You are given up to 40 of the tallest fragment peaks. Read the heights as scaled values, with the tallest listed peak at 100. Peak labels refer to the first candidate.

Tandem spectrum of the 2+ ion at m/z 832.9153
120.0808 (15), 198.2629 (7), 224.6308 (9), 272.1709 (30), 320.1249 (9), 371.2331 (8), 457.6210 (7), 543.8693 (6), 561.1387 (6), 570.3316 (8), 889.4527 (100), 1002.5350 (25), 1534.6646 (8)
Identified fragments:
272.1709: y2
371.2331: y3
570.3316: y5
889.4527: y8
1002.5350: y9
320.1249: int. FGD
120.0808: Imm-F
Proposed peptides:
1. ETFGDLIGFDQAVPR [fairly confident, 90%]
PTMs: none | Formula: C75H113N19O24 | Matched intensity: 82% | Bond coverage: 5 of 14 | Observed mass: 1663.816 Da | Order not shown by the fragments: E1-L6, G8-D10, Q11-A12, P14-R15

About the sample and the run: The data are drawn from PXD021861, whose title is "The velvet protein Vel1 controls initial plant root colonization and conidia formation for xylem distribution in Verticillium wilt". The sample was taken from Verticillium dahliae JR2. Experimental condition: strain: JR2; material: mycelium; medium: potato dextrose medium; time: 72 h growth; extract: GFP-Trap affinity pull-down. Protease: trypsin. Spectra were acquired on Q Exactive HF. The software merged each recognised isotope cluster into one peak at charge 1.